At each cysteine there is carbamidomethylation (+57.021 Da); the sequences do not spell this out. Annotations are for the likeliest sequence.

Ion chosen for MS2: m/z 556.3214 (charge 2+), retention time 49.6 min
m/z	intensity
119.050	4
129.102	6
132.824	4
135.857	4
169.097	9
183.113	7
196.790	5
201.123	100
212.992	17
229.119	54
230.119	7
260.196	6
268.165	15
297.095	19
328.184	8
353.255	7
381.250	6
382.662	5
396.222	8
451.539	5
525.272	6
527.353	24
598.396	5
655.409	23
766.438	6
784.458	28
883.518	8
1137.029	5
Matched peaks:
a2: 201.12
b2: 229.12
y8: 784.46
y5: 527.35
y7: 655.41
int(PAV): 268.17
int(AP): 169.10
y9: 883.52
b3: 328.18
y1-H2O: 129.10
y2: 260.20
y8-H2O: 766.44
int(PAVL): 381.25
y6: 598.40
Sequence: DLVEGAPAVLK
P(correct): 0.99
Mods: none
Molecular formula: C50H86N12O16
Calculated mass: 1110.6285 Da
Mass error: -0.2 ppm
Backbone bonds with an ion: 6 of 10
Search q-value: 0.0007
Source protein: Large ribosomal subunit protein bL12 (rplL, S7WFN4)
Protein positions: 88-98
Neutral mass: 1110.628 Da
Order not fixed by the main ion series: D1-L2, P7-V9, L10-K11

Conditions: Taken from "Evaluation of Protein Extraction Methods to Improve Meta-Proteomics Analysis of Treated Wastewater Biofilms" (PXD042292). Lysis at 99 °C in method-specific buffer, TCA precipitation, acetone washes, urea resuspension, FASP trypsin digestion, C18 desalting; nanoLC on PepMap C18 (98 min gradient), Q Exactive HF, DDA top-20 HCD. Proteolysis: trypsin. The measurements were made on Q Exactive HF.